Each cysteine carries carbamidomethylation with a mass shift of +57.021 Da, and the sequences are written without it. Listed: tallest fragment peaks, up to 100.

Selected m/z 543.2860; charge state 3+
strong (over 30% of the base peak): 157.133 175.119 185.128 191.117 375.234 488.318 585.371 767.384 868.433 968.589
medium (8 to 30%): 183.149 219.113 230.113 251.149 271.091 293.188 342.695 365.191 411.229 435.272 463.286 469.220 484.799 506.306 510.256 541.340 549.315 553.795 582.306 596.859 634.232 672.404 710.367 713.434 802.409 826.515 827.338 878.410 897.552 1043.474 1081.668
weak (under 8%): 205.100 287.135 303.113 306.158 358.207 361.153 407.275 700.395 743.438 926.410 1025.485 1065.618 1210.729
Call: AILHNYSEDPITVR [high, 99%]
Mods: none
Formula: C72H114N20O23
Calculated mass: 1626.8366 Da
Error: -0.2 ppm
Matched intensity: 38%
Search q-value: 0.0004
Observed mass: 1626.836 Da
Order not fixed by the main ion series: A1-I2, L3-H4, Y6-E8, T12-V13
Assigned peaks:
- y5, 585.371
- a2, 157.133
- y3, 375.234
- y4, 488.318
- y1, 175.119
- b2, 185.128
- y5^2, 293.188
- b5, 549.315
- b4, 435.272
- int(LHN), 365.191
- b9, 1043.474
- y6, 700.395
- a4, 407.275
- y3-NH3, 358.207
Probable second peptide in the scan: LAMTQIAAIHISTKK, charge 3, m/z 542.65; its peaks: y4 463.286, y6 713.434, y7 826.515, y8 897.552, y9 968.589, y10 1081.668

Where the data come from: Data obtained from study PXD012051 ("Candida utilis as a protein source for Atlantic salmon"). The sample material stems from Salmo salar. Sample details: material: blood plasma. Digestion protease: trypsin. Note that the instrument was Q Exactive.